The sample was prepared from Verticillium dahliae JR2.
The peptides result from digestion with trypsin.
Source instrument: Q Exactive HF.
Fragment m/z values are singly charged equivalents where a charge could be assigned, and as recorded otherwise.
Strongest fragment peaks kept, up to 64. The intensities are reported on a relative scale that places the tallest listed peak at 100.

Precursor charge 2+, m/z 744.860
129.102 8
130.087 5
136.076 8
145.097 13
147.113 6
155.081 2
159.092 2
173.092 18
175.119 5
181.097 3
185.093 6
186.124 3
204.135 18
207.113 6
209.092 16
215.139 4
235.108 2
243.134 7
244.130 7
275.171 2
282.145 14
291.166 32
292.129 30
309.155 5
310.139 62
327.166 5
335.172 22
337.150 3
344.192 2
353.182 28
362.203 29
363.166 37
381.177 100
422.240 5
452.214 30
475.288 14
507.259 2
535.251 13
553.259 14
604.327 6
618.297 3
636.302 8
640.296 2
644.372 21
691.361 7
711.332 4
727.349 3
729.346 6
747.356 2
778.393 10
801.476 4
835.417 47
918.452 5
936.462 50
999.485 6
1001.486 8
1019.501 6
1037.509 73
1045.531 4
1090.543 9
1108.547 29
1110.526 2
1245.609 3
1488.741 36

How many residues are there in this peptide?
16 amino acid residues.

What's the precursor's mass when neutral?
Computed: 1487.705 Da. Method: (m/z − 1.00728) × 2.

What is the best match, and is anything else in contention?
1) [Gln->pyro-Glu]-QPTAATTGSSELASGK: firm, 99%

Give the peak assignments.
  381.177 b4
  1037.509 y11
  310.139 b3
  936.462 y10
  835.417 y9
  363.166 b4-H2O
  291.166 y3
  452.214 b5
  292.129 b3-H2O
  1108.547 y12
  362.203 y4
  353.182 a4
  204.135 y2
  173.092 int(TA)
  209.092 b2
  553.259 b6
  475.288 y5
  282.145 a3
  535.251 b6-H2O
  145.097 int(TA-CO)
  778.393 y8
  1090.543 y12-H2O
  636.302 b7-H2O
  129.102 y1-H2O
  244.130 int(TAA)
  691.361 y7
  243.134 int(EL)
  604.327 y6
  147.113 y1
  1019.501 y11-H2O
  918.452 y10-H2O
  130.087 y1-NH3
  215.139 int(EL-CO)
  711.332 b8
  181.097 a2
  186.124 y2-H2O
  155.081 int(TA-H2O)
  344.192 y4-H2O

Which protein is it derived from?
adenine phosphoribosyltransferase (BJF96_g675, A0A2J8E926), residues 36 to 51 (other genes whose proteins hold it: 1).